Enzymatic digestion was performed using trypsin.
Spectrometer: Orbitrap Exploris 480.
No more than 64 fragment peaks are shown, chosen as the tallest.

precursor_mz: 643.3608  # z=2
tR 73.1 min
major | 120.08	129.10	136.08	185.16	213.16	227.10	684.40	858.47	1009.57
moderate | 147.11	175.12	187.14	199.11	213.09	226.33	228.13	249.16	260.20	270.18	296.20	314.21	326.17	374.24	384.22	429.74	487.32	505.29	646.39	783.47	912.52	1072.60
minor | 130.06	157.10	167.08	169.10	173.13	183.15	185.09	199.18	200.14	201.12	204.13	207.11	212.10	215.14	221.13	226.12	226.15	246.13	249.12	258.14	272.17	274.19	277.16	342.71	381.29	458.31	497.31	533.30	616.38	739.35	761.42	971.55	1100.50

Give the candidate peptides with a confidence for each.
LYPEVPEILGR
Certainty: almost certain
Runners-up: -

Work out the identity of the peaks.
175.12  y1
458.31  y4
684.40  y6
342.71  y6 2+
783.47  y7
912.52  y8
1009.57  y9
505.29  y9 2+
277.16  b2
249.16  a2
326.17  PEV internal
136.08  Imm-Y
Probably mixed in: LVTLPDITSVAR, charge 2, m/z 642.88; its peaks: b2 213.16, b3 314.21, y5 533.30, y6 646.39, y7 761.42, y8 858.47, y9 971.55, y10 1072.60